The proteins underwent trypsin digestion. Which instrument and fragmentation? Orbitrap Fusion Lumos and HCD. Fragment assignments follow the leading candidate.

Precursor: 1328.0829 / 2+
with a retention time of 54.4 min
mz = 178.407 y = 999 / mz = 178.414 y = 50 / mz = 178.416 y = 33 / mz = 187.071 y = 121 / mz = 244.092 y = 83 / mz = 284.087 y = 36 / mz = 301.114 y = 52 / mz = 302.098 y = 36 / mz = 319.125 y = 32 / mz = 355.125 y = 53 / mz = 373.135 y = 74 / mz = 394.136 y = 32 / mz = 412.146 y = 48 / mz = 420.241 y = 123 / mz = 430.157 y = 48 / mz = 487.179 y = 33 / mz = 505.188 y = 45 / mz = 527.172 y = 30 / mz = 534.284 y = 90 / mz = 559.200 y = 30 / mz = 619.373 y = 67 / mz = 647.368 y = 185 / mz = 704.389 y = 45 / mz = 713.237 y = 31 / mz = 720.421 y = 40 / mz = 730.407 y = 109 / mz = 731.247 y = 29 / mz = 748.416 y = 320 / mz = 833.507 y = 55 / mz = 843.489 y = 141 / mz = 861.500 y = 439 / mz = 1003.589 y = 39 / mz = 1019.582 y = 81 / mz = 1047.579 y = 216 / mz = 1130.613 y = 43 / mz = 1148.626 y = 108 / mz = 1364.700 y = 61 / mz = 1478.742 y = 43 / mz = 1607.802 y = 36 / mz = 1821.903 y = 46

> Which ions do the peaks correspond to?
* 319.125 = y(3) +GEN
* 505.188 = y(5) +GE
* 420.241 = b(1) +(tmtpro)-D
* 534.284 = b(2) +N
* 647.368 = b(3) +L
* 748.416 = b(4) +T
* 861.500 = b(5) +L
* 1047.579 = b(6) +W
* 1148.626 = b(7) +T
* 1364.700 = b(9) +SE
* 1478.742 = b(10) +N
* 244.092 = y(2)-H2O
* 301.114 = y(3)-H2O
* 302.098 = y(3)-NH3
* 430.157 = y(4)-H2O
* 487.179 = y(5)-H2O
* 559.200 = y(6)-NH3
* 731.247 = y(8)-NH3
* 730.407 = b(4)-H2O
* 843.489 = b(5)-H2O
* 1130.613 = b(7)-H2O
* 619.373 = a(3)
* 720.421 = a(4)
* 833.507 = a(5)
* 1019.582 = a(6)
* 187.071 = int. EG
* 373.135 = int. EGDA

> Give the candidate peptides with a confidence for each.
(tmtpro)-DNLTLWTSENQGDEGDAGEGEN 0.99

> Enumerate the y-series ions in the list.
y3 and y5.

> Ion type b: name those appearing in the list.
b1, b2, b3, b4, b5, b6, b7, b9 and b10.

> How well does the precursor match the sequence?
Expected m/z 1328.0843; deviation -1.1 ppm.

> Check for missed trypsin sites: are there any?
There are none.